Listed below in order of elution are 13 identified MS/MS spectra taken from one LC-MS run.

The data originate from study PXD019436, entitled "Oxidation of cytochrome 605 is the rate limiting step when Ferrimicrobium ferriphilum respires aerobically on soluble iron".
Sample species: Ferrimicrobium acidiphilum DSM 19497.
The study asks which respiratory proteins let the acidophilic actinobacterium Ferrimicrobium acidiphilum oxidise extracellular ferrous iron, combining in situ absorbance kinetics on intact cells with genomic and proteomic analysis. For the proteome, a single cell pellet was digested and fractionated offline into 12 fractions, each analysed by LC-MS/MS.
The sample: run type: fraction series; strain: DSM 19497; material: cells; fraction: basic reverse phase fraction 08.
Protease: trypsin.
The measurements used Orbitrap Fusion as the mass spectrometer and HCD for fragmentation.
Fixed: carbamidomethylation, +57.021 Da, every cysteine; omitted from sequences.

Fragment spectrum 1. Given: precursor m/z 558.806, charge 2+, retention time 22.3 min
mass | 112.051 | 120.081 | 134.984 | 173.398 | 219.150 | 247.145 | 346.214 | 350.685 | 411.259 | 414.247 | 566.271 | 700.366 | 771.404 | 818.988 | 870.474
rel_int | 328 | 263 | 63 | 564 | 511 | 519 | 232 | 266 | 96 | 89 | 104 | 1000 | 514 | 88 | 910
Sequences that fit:
1. FVVAPAQEQK (confidence 90%)
Modifications: none
Explained intensity: 76%
From protein: Uncharacterized protein (FEAC_18960, A0A0D8FVY4)
Precursor neutral mass: 1115.597 Da
Order not fixed by the main ion series: F1-V2, P5-K10
Identified fragments: y6 at 700.366 | y8 at 870.474 | b2 at 247.145 | y7 at 771.404 | a2 at 219.150 | y6^2 at 350.685 | F immonium at 120.081 | b3 at 346.214

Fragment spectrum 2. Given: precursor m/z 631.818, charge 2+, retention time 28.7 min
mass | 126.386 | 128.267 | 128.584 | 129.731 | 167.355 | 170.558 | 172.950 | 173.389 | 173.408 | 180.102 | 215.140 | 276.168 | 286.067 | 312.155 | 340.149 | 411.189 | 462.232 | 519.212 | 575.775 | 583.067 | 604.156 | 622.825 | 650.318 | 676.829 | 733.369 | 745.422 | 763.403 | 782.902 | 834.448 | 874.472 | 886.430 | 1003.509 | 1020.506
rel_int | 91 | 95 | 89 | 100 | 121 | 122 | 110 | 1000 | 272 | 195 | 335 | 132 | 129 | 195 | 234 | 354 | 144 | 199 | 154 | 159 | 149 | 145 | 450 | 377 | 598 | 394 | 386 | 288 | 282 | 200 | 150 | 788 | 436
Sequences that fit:
1. ELDAAIDQIM[+15.9949]K (confidence 90%)
Modifications: oxidation on M10
Explained intensity: 30%
From protein: Haloacetate dehalogenase H-2 (dehH2, A0A0D8FWP7)
Precursor neutral mass: 1261.621 Da
Order not fixed by the main ion series: E1-L2, D3-A4, D7-K11
Identified fragments: y5 at 650.318 | y9 at 1020.506 | y6 at 763.403 | b4-18 at 411.189 | a2 at 215.140 | y7 at 834.448 | b3-18 at 340.149 | precursor-18^2 at 622.825

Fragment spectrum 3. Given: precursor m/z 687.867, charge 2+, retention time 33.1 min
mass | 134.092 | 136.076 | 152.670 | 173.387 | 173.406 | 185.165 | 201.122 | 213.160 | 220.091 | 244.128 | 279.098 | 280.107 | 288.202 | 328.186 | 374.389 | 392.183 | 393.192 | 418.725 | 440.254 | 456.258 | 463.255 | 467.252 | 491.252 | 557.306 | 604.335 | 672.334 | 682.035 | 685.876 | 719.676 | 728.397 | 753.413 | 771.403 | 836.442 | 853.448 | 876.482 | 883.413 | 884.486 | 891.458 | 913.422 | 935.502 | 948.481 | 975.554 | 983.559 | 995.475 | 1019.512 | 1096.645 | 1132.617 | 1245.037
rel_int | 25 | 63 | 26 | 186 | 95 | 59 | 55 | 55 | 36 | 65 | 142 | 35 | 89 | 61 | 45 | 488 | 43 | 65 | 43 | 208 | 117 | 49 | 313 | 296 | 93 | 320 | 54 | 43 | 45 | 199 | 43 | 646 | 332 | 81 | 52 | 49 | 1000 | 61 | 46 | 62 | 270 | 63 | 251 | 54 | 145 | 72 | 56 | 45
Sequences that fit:
1. YDLVIVDTPPSR (confidence 99%)
Modifications: none
Explained intensity: 62%
From protein: Anion-transporting ATPase (FEAC_18510, A0A0D8FVU0)
Precursor neutral mass: 1373.719 Da
Order not fixed by the main ion series: Y1-D2, P9-R12
Identified fragments: y8 at 884.486 | y7 at 771.403 | b3 at 392.183 | y6 at 672.334 | b4 at 491.252 | y5 at 557.306 | y9 at 983.559 | y4 at 456.258 | b2 at 279.098 | a4 at 463.255 | b5 at 604.335 | y10 at 1096.645 | Y immonium at 136.076 | internal DLV at 328.186 | internal LV-28 at 185.165 | internal LV at 213.160

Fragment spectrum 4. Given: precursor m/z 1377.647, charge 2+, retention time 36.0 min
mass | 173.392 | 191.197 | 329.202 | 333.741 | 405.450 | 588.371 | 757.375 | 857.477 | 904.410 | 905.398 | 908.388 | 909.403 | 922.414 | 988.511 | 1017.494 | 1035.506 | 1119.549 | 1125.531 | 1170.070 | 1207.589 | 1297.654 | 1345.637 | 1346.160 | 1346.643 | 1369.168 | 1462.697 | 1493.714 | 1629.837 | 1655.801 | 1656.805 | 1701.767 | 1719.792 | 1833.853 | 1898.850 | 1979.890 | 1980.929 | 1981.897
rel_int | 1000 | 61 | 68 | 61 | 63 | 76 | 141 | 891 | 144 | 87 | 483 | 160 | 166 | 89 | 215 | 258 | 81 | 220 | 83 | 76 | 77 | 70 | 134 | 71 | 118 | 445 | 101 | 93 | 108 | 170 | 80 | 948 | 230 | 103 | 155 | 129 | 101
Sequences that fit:
1. TTDVTGSIM[+15.9949]LPEGTEM[+15.9949]AMPGDNITIK (confidence 85%)
2. anything else (confidence 15%)
Modifications: oxidation on M9 and oxidation on M16
Explained intensity: 47%
From protein: Elongation factor Tu (tuf, A0A0D8FWX0)
Precursor neutral mass: 2753.279 Da
Order not fixed by the main ion series: T1-I8, P11-E12, G13-A17, P19-D21, N22-K26
Identified fragments: y16 at 1719.792 | y8 at 857.477 | b10 at 1035.506 | b10-18 at 1017.494 | y16-64 isotope at 1656.805 | b9 at 922.414 | y18 at 1979.890 | b9-18 at 904.410 | b8-18 at 757.375 | y16-64 at 1655.801 | y14 at 1493.714 | y9 at 988.511 | y16-18 at 1701.767 | y5 at 588.371

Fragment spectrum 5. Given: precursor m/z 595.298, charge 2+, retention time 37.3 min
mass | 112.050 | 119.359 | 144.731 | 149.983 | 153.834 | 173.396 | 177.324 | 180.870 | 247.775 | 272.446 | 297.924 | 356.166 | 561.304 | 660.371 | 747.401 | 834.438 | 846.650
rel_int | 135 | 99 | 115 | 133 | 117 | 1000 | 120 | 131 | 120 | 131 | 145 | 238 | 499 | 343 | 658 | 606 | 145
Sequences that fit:
1. [-17.0265]-QLMSSVDASLR (confidence 90%)
Modifications: cyclisation to pyroglutamate on the N-terminus
Explained intensity: 49%
From protein: histidine kinase (mprB, A0A0D8FXP7)
Precursor neutral mass: 1188.581 Da
Order not fixed by the main ion series: Q1-M3, D7-R11
Identified fragments: y7 at 747.401 | y8 at 834.438 | y5 at 561.304 | y6 at 660.371 | b3 at 356.166

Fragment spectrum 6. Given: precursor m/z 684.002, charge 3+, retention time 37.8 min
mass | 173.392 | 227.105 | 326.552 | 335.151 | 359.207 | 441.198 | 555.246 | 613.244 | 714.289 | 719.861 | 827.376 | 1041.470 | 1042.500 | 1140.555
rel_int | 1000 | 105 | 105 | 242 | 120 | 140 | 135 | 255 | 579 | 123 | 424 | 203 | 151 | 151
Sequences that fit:
1. SAINALNPEVDVLTYDCR (confidence 90%)
Modifications: only the fixed ones
Explained intensity: 52%
From protein: Putative adenylyltransferase/sulfurtransferase MoeZ (moeZ, A0A0D8FYZ0)
Precursor neutral mass: 2048.984 Da
Order not fixed by the main ion series: S1-V10, D11-V12, Y15-D16, C17-R18
Identified fragments: y5 at 714.289 | y6 at 827.376 | y4 at 613.244 | y2 at 335.151 | y8 at 1041.470 | internal PEVD at 441.198 | internal PE at 227.105

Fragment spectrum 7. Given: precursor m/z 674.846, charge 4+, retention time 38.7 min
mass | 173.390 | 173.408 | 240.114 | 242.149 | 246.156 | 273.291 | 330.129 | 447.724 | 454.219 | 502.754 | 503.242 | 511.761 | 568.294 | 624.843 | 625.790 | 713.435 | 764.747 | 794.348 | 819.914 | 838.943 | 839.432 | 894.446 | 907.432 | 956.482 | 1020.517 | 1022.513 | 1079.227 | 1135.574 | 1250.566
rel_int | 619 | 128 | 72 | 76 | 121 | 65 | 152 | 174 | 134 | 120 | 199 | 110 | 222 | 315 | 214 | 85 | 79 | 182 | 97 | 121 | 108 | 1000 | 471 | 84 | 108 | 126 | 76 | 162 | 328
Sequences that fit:
1. ANHELNDLIDDVVIIQPEVHADAR (confidence 90%)
Modifications: none
Explained intensity: 75%
From protein: dTDP-4-dehydrorhamnose 3,5-epimerase (rmlC, A0A0D8FYZ9)
Precursor neutral mass: 2695.355 Da
Order not fixed by the main ion series: A1-D7, P17-D22, A23-R24
Identified fragments: y8 at 894.446 | b8 at 907.432 | b11 at 1250.566 | y11^2 at 624.843 | y10^2 at 568.294 | b11^2 at 625.790 | y9-17^2 at 503.242 | b7 at 794.348 | y8^2 at 447.724 | y10 at 1135.574 | internal DDV at 330.129 | b8^2 at 454.219 | y9 at 1022.513 | y15^2 at 838.943 | y2 at 246.156 | y9-18^2 at 502.754 | y9^2 at 511.761 | b9 at 1020.517 | internal IQ at 242.149

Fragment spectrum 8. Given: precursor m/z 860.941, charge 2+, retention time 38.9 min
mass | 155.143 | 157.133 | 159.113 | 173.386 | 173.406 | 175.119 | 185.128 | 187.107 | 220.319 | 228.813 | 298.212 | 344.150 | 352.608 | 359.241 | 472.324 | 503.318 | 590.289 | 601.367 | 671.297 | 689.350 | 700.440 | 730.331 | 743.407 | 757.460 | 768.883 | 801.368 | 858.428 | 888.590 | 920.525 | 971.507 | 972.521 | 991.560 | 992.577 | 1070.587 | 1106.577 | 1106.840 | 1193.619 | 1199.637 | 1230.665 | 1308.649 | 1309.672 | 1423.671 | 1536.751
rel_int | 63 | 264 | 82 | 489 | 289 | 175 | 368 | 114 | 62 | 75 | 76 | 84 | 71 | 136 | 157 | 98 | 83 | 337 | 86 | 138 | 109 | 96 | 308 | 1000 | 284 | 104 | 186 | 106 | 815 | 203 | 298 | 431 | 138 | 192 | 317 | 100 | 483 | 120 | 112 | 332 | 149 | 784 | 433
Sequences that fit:
1. AILDDSDAYGVEIALR (confidence 99%)
Modifications: none
Explained intensity: 65%
From protein: Electron transfer flavoprotein subunit beta (etfB2, A0A0D8FTU7)
Precursor neutral mass: 1719.867 Da
Order not fixed by the main ion series: A1-I2, A14-L15
Identified fragments: y7 at 757.460 | y8 at 920.525 | y13 at 1423.671 | y11 at 1193.619 | y14 at 1536.751 | y9 at 991.560 | b2 at 185.128 | y5 at 601.367 | y12 at 1308.649 | y10 at 1106.577 | y14^2 at 768.883 | a2 at 157.133 | y1 at 175.119 | y4 at 472.324 | y3 at 359.241 | y6 at 700.440 | b8 at 801.368 | b7 at 730.331 | b3 at 298.212

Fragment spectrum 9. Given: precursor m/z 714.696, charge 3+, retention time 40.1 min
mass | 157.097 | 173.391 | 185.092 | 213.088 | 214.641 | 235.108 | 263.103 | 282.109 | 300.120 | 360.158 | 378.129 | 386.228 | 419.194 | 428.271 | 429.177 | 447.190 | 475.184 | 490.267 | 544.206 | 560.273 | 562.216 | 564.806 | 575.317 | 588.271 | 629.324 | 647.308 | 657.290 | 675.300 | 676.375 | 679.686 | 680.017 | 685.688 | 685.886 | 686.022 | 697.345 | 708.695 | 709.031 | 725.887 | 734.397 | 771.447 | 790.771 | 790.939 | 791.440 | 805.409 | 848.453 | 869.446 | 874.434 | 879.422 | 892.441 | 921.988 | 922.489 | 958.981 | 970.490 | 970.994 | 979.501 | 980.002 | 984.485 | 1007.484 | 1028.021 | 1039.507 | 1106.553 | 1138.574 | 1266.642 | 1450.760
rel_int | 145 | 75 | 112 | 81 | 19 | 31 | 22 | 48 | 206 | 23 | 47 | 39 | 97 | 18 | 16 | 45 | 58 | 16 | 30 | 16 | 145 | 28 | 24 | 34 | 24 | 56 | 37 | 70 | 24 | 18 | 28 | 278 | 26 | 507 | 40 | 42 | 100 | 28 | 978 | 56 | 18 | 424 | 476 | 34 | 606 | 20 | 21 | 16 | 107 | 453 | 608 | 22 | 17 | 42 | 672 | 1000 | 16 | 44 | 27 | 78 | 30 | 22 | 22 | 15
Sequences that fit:
1. SPDFDLPIEELDLTERPR (confidence 99%)
Modifications: none
Explained intensity: 92%
From protein: DNA-directed RNA polymerase subunit alpha (rpoA, A0A0D8FWV2)
Precursor neutral mass: 2141.066 Da
Order not fixed by the main ion series: P7-I8, E10-D12, L13-E15, R16-P17
Identified fragments: y16^2 isotope at 980.002 | y12^2 at 734.397 | y16^2 at 979.501 | y15^2 isotope at 922.489 | y14^2 at 848.453 | y17^3 isotope at 686.022 | y13^2 isotope at 791.440 | y15^2 at 921.988 | y13^2 at 790.939 | y17^3 at 685.688 | b3 at 300.120 | a2 at 157.097 | b5 at 562.216 | b2 at 185.092 | precursor-18^3 isotope at 709.031 | a4 at 419.194 | internal PD at 213.088 | b6 at 675.300 | internal PDFD at 475.184 | a6 at 647.308 | y6 at 771.447 | b3-18 at 282.109 | internal DFD at 378.129 | b4 at 447.190 | y16-17^2 at 970.994 | precursor-18^3 at 708.695 | internal PIEELD at 697.345 | y6^2 at 386.228 | b6-18 at 657.290 | internal PDFDL at 588.271 | internal DF-28 at 235.108 | b5-18 at 544.206 | y9^2 at 564.806 | y12-17^2 at 725.887 | y17^2 at 1028.021 | y10^2 at 629.324 | internal PDF at 360.158 | internal DF at 263.103 | y7-17 at 869.446 | y3^2 at 214.641 | y3 at 428.271 | y16-18^2 at 970.490 | b17^2 at 984.485 | b4-18 at 429.177 | y12-17 at 1450.760

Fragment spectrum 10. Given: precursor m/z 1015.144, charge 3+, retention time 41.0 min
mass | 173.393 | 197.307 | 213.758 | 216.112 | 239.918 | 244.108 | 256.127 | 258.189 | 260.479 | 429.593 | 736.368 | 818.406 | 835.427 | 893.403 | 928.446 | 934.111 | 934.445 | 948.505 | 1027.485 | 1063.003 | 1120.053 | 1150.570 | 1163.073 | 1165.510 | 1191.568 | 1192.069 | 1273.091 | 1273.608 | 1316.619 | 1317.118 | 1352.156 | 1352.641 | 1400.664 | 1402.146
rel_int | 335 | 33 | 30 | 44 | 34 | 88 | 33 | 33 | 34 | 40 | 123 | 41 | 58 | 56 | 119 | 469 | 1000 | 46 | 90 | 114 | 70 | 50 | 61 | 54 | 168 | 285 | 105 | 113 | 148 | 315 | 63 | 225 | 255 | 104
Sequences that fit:
1. GWPASYGSLASSEDLKDESDLVVEGFER (confidence 90%)
Modifications: none
Explained intensity: 74%
From protein: 6-aminohexanoate-cyclic-dimer hydrolase (nylA2, A0A0D8FW29)
Precursor neutral mass: 3042.410 Da
Order not fixed by the main ion series: G1-W2, S8-L9, S11-D14, L15-E18, S19-D20, V23-R28
Identified fragments: y26^3 isotope at 934.445 | y26^3 at 934.111 | y24^2 isotope at 1317.118 | y22^2 isotope at 1192.069 | y26^2 at 1400.664 | y22^2 at 1191.568 | y24^2 at 1316.619 | y6 at 736.368 | y19^2 at 1063.003 | y23^2 at 1273.091 | y18^2 at 1027.485 | b2 at 244.108 | y25^2 at 1352.156 | y21^2 at 1163.073 | y7 at 835.427 | y10 at 1150.570 | y8 at 948.505 | a2 at 216.112 | y14^2 at 818.406 | internal PAS at 256.127

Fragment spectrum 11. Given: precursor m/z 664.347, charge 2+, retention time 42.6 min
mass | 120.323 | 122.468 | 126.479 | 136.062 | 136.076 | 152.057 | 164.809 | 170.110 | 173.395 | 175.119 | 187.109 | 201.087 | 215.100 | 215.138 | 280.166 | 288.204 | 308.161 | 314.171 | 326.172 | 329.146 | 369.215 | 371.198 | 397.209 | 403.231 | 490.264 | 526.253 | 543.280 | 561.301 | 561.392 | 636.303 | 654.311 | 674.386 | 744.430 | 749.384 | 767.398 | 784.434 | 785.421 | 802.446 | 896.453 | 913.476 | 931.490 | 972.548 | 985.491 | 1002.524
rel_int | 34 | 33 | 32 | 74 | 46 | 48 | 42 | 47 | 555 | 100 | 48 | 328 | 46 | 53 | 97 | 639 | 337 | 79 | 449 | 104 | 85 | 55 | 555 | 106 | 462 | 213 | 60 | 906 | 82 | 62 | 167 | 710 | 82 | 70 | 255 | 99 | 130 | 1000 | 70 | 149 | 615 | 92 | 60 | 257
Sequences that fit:
1. [-17.0265]-QTLAEQLASDIR (confidence 99%)
Modifications: cyclisation to pyroglutamate on the N-terminus
Explained intensity: 84%
From protein: D-alanine--D-alanine ligase (ddl, A0A0D8FRK4)
Precursor neutral mass: 1326.679 Da
Order not fixed by the main ion series: Q1-L3
Identified fragments: y7 at 802.446 | y5 at 561.301 | y6 at 674.386 | y2 at 288.204 | y8 at 931.490 | b4 at 397.209 | y4 at 490.264 | b3 at 326.172 | b3-18 at 308.161 | internal AE at 201.087 | y9 at 1002.524 | b7 at 767.398 | b5 at 526.253 | b6 at 654.311 | y8-18 at 913.476 | y7-17 at 785.421 | y3 at 403.231 | internal AEQ at 329.146 | y1 at 175.119 | y7-18 at 784.434 | a4 at 369.215 | internal LAE at 314.171 | b7-18 at 749.384 | b6-18 at 636.303 | y9-17 at 985.491 | internal TL at 215.138

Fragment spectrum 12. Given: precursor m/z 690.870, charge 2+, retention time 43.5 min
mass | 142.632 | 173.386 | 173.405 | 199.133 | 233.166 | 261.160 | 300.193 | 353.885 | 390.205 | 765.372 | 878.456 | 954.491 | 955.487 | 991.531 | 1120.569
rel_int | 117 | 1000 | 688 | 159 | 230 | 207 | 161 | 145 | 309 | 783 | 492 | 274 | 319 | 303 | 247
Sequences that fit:
1. FLEIIGWYSPR (confidence 90%)
Modifications: none
Explained intensity: 47%
From protein: Small ribosomal subunit protein bS16 (rpsP, A0A0D8FWM9)
Precursor neutral mass: 1379.725 Da
Order not fixed by the main ion series: F1-L2, G6-R11
Identified fragments: y6 at 765.372 | y7 at 878.456 | b3 at 390.205 | y8 at 991.531 | y9 at 1120.569 | a2 at 233.166 | b2 at 261.160

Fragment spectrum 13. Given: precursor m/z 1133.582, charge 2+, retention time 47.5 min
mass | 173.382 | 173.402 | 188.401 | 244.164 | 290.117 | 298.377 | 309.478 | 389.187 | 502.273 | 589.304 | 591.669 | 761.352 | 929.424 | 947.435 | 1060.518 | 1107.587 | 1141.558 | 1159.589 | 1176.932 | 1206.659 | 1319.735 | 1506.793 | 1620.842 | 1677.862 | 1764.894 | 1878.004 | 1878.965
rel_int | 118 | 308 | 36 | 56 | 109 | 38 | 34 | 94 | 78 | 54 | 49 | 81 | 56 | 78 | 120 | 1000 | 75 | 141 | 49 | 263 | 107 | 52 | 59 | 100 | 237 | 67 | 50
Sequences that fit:
1. AAM[+15.9949]VLSGDWLVPFLNQTYPK (confidence 99%)
Modifications: oxidation on M3
Explained intensity: 79%
From protein: Multiple sugar-binding protein (msmE, A0A0D8FU92)
Precursor neutral mass: 2265.149 Da
Order not fixed by the main ion series: A1-M3, P12-Y18, P19-K20
Identified fragments: y9 at 1107.587 | y10 at 1206.659 | y15 at 1764.894 | b11 at 1159.589 | b10 at 1060.518 | b3 at 290.117 | y11 at 1319.735 | y14 at 1677.862 | b4 at 389.187 | b8 at 761.352 | b5 at 502.273 | b9 at 947.435 | b11-18 at 1141.558 | y16 at 1878.004 | y13 at 1620.842 | y2 at 244.164 | b9-18 at 929.424 | b6 at 589.304